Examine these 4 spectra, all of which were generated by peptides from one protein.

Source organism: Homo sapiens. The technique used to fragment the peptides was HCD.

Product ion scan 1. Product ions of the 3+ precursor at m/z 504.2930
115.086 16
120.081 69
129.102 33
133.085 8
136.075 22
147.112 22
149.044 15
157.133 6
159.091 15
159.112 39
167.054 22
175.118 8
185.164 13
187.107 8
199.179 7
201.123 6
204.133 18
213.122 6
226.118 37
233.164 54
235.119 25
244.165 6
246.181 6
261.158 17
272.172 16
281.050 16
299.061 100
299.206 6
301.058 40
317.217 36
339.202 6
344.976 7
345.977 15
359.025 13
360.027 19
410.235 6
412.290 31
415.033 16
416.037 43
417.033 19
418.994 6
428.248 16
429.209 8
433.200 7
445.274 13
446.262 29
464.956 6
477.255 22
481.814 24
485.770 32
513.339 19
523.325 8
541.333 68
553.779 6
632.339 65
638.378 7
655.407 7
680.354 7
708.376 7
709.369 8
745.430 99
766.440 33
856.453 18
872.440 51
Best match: KVALEPQLWELGK
Match confidence: 0.99
Peak labels:
147.112	y1+
204.133	y2+
317.217	y3+
159.112	y3++
446.262	y4+
632.339	y5+
745.430	y6+
485.770	y8++
299.206	b3+
412.290	b4+
541.333	b5+
638.378	b6+
766.440	b7+
129.102	y1-H2O+
187.107	y2-NH3+
428.248	y4-H2O+
856.453	y7-NH3+
477.255	y8-NH3++
523.325	b5-H2O+
513.339	a5+
339.202	internal-PQL
429.209	internal-LWE
159.091	imm(W)

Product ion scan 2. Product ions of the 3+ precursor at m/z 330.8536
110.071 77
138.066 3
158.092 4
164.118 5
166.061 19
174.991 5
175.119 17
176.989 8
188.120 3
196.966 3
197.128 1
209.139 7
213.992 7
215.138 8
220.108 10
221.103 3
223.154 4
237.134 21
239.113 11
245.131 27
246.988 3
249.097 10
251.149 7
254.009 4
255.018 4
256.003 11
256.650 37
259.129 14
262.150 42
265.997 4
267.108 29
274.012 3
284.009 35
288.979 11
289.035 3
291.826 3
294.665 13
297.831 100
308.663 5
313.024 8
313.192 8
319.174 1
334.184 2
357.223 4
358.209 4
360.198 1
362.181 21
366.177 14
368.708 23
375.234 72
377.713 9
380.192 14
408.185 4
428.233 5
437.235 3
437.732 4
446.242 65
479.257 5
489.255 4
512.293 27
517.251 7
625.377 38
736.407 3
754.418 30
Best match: VHELHLSR
Match confidence: 0.99
Peak labels:
175.119	y1+
262.150	y2+
375.234	y3+
188.120	y3++
512.293	y4+
256.650	y4++
625.377	y5+
313.192	y5++
754.418	y6+
377.713	y6++
446.242	y7++
297.831	y7+++
237.134	b2+
366.177	b3+
479.257	b4+
308.663	b5++
158.092	y1-NH3+
357.223	y3-H2O+
358.209	y3-NH3+
736.407	y6-H2O+
368.708	y6-H2O++
437.235	y7-H2O++
437.732	y7-NH3++
209.139	a2+
223.154	internal-LH-CO
239.113	internal-HE-CO
249.097	internal-HE-H2O
251.149	internal-LH
267.108	internal-HE
362.181	internal-HEL-H2O
380.192	internal-HEL
517.251	internal-HELH
110.071	imm(H)

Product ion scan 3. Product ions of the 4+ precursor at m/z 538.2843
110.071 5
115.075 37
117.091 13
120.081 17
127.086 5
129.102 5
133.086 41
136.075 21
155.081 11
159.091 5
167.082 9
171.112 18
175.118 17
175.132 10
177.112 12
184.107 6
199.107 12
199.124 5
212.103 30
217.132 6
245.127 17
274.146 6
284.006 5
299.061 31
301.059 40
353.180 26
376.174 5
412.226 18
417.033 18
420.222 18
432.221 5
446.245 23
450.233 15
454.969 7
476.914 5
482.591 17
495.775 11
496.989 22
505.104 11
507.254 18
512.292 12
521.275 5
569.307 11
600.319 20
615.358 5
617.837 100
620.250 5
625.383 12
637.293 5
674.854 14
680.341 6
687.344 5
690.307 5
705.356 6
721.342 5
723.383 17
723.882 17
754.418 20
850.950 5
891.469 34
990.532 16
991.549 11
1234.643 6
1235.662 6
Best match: PTPGPPASPNPFVHELHLSR
Match confidence: 0.99
Peak labels:
175.118	y1+
512.292	y4+
625.383	y5+
754.418	y6+
891.469	y7+
446.245	y7++
990.532	y8+
495.775	y8++
569.307	y9++
617.837	y10++
412.226	y10+++
674.854	y11++
723.383	y12++
482.591	y12+++
850.950	y15++
199.107	b2+
353.180	b4+
450.233	b5+
705.356	b8+
245.127	y2-NH3+
432.221	b5-H2O+
600.319	b7-H2O+
687.344	b8-H2O+
171.112	a2+
127.086	internal-PG-CO
155.081	internal-PG
184.107	internal-PN-CO
212.103	internal-PN
420.222	internal-PGPPA
507.254	internal-PGPPAS
110.071	imm(H)
120.081	imm(F)
723.882	y12++ 13C

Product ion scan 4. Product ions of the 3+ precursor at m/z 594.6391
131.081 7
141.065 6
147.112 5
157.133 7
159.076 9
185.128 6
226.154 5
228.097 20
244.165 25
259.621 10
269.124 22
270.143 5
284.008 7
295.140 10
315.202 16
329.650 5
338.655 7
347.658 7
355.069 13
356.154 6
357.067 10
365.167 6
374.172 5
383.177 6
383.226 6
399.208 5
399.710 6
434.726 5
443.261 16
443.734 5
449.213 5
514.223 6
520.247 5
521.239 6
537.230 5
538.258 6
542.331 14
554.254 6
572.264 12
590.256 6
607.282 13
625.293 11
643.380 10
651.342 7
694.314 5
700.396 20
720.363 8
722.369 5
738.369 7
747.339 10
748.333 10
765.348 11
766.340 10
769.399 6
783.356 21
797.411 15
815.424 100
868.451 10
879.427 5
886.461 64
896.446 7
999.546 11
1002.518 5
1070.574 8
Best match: ASSPGNPTALAN[Deamidated]GTVQAPK
Match confidence: 0.99
Peak labels:
147.112	y1+
244.165	y2+
315.202	y3+
443.261	y4+
542.331	y5+
643.380	y6+
700.396	y7+
815.424	y8+
886.461	y9+
443.734	y9++
999.546	y10+
1070.574	y11+
159.076	b2+
514.223	b6+
783.356	b9+
896.446	b10+
226.154	y2-H2O+
797.411	y8-H2O+
399.208	y8-H2O++
868.451	y9-H2O+
434.726	y9-H2O++
141.065	b2-H2O+
228.097	b3-H2O+
694.314	b8-H2O+
765.348	b9-H2O+
766.340	b9-NH3+
879.427	b10-NH3+
131.081	a2+
157.133	internal-AL-CO
185.128	internal-AL
269.124	internal-PGN
270.143	internal-PTA
356.154	internal-SPGN
383.226	internal-PTAL
538.258	internal-PGNPTA

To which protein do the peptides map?
Lysophospholipid acyltransferase LPCAT4 (LPCAT4, Q643R3).

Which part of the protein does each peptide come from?
PTPGPPASPNPFVHELHLSR (14-33), VHELHLSR (26-33), KVALEPQLWELGK (319-331), ASSPGNPTALANGTVQAPK (502-520).

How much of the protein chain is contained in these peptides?
They cover 10% of the protein, 52 of its 524 residues.